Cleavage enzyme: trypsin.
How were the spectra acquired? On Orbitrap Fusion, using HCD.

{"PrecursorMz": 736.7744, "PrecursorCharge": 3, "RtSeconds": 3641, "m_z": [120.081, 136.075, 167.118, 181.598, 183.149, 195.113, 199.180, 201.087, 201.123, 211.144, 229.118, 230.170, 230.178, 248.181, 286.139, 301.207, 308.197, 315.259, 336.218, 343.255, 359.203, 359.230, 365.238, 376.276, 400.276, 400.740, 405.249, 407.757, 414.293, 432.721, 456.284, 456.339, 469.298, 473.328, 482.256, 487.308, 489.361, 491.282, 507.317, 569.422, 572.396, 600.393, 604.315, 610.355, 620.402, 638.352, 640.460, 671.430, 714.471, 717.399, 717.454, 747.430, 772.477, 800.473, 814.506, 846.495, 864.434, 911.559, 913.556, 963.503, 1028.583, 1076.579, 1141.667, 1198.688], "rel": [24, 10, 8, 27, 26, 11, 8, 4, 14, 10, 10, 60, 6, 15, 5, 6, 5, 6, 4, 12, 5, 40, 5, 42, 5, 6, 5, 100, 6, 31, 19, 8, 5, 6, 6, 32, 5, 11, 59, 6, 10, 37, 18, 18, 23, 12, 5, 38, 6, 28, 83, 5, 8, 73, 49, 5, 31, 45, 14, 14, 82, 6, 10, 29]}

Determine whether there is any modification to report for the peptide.
Yes. Mods: a TMT 6/10/11-plex tag on the N-terminus and a TMT 6/10/11-plex tag on K17.

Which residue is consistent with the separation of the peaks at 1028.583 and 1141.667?
The gap comes to 113.084. The residue that fits is leucine or isoleucine (L/I), residue mass 113.084.

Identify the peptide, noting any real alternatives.
(tmt)-LGSIAEIDLGVPPPIMK(tmt) (prob. 99%)

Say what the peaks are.
376.276 y1; 507.317 y2; 620.402 y3; 717.454 y4; 359.230 y4++; 814.506 y5; 407.757 y5++; 911.559 y6; 456.284 y6++; 343.255 b1; 400.276 b2; 487.308 b3; 600.393 b4; 671.430 b5; 800.473 b6; 913.556 b7; 1028.583 b8; 1141.667 b9; 1198.688 b10; 469.298 b3-H2O; 315.259 a1; 572.396 a4; 772.477 a6; 167.118 internal-PP-CO; 183.149 internal-PI-CO; 195.113 internal-PP; 201.087 internal-AE; 201.123 internal-SI; 211.144 internal-PI; 229.118 internal-ID; 286.139 internal-DLG; 308.197 internal-PPI; 405.249 internal-PPPI; 230.170 cleaved tag

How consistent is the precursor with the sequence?
Using the theoretical m/z of 736.7741, one obtains an error of +0.4 ppm.

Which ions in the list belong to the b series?
b1, b2, b3, b4, b5, b6, b7, b8, b9 and b10.

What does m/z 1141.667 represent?
What appears at m/z 1141.667 is b9, namely the first 9 residues (LGSIAEIDL), charge 1+.